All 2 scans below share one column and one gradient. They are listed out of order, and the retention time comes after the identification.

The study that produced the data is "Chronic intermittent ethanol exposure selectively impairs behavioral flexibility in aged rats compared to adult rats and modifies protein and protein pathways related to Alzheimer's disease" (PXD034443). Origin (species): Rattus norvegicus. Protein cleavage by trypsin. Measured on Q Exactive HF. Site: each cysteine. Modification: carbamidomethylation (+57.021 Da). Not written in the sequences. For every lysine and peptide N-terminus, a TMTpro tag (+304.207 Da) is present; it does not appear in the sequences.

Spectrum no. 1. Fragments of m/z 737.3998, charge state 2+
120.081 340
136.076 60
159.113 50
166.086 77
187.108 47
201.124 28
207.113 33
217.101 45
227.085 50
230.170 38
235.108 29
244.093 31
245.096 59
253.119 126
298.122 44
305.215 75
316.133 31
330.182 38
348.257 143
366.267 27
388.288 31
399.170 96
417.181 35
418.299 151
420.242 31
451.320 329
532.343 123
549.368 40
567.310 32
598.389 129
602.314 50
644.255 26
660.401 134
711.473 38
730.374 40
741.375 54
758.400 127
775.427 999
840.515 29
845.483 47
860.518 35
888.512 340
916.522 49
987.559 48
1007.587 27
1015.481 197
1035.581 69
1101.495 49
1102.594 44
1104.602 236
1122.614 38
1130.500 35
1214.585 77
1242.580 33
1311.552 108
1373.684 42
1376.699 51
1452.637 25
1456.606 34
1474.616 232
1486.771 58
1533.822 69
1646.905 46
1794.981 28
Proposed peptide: LNQDLFSVSF (confidence 99%)
Matched peaks:
120.081 340 immonium F
136.076 60 n/a
159.113 50 int SV-CO
166.086 77 y1
187.108 47 int SV
201.124 28 n/a
207.113 33 n/a
217.101 45 n/a
227.085 50 n/a
230.170 38 n/a
235.108 29 y2-H2O
244.093 31 int QD
245.096 59 n/a
253.119 126 y2
298.122 44 n/a
305.215 75 intact tag
316.133 31 n/a
330.182 38 n/a
348.257 143 n/a
366.267 27 n/a
388.288 31 n/a
399.170 96 n/a
417.181 35 n/a
418.299 151 b1
420.242 31 n/a
451.320 329 n/a
532.343 123 b2
549.368 40 n/a
567.310 32 n/a
598.389 129 n/a
602.314 50 n/a
644.255 26 n/a
660.401 134 b3
711.473 38 n/a
730.374 40 n/a
741.375 54 n/a
758.400 127 b4-NH3
775.427 999 b4
840.515 29 n/a
845.483 47 n/a
860.518 35 a5
888.512 340 b5
916.522 49 n/a
987.559 48 n/a
1007.587 27 a6
1015.481 197 n/a
1035.581 69 b6
1101.495 49 n/a
1102.594 44 n/a
1104.602 236 b7-H2O
1122.614 38 b7
1130.500 35 n/a
1214.585 77 n/a
1242.580 33 n/a
1311.552 108 n/a
1373.684 42 n/a
1376.699 51 n/a
1452.637 25 n/a
1456.606 34 n/a
1474.616 232 n/a
1486.771 58 n/a
1533.822 69 n/a
1646.905 46 n/a
1794.981 28 n/a
Elution time: 103.5 minutes

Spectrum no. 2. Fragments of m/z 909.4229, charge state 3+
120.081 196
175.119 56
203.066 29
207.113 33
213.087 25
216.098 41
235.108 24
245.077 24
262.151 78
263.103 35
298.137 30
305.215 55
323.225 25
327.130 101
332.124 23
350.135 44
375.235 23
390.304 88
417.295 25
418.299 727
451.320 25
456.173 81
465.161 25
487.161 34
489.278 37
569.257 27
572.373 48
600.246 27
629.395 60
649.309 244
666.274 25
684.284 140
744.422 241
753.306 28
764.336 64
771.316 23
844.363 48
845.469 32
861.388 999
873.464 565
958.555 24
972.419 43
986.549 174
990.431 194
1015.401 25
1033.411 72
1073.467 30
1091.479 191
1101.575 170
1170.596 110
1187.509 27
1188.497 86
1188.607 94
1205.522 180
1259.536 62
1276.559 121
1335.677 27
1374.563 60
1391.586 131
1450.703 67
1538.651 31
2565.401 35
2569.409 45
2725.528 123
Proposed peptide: LPGGDELDSFDANTEPDCNISR (confidence 99%)
Matched peaks:
120.081 196 immonium F
175.119 56 y1
203.066 29 int DS
207.113 33 int SF-CO
213.087 25 int PD
216.098 41 int NT
235.108 24 int SF
245.077 24 int DE
262.151 78 y2
263.103 35 int FD
298.137 30 n/a
305.215 55 intact tag
323.225 25 n/a
327.130 101 int PGGD
332.124 23 int DSF-H2O
350.135 44 int DSF
375.235 23 y3
390.304 88 a1
417.295 25 n/a
418.299 727 b1
451.320 25 n/a
456.173 81 int PGGDE
465.161 25 int DSFD
487.161 34 int PDCN
489.278 37 y4
569.257 27 int PGGDEL
572.373 48 b3
600.246 27 int PDCNI
629.395 60 b4
649.309 244 y5
666.274 25 n/a
684.284 140 n/a
744.422 241 b5
753.306 28 n/a
764.336 64 y6
771.316 23 n/a
844.363 48 y7-NH3
845.469 32 a6
861.388 999 y7
873.464 565 b6
958.555 24 a7
972.419 43 y8-H2O
986.549 174 b7
990.431 194 y8
1015.401 25 n/a
1033.411 72 n/a
1073.467 30 y9-H2O
1091.479 191 y9
1101.575 170 b8
1170.596 110 b9-H2O
1187.509 27 y10-H2O
1188.497 86 y10-NH3
1188.607 94 b9
1205.522 180 y10
1259.536 62 y11-NH3
1276.559 121 y11
1335.677 27 b10
1374.563 60 y12-NH3
1391.586 131 y12
1450.703 67 b11
1538.651 31 y13
2565.401 35 n/a
2569.409 45 n/a
2725.528 123 n/a
Elution time: 76.3 minutes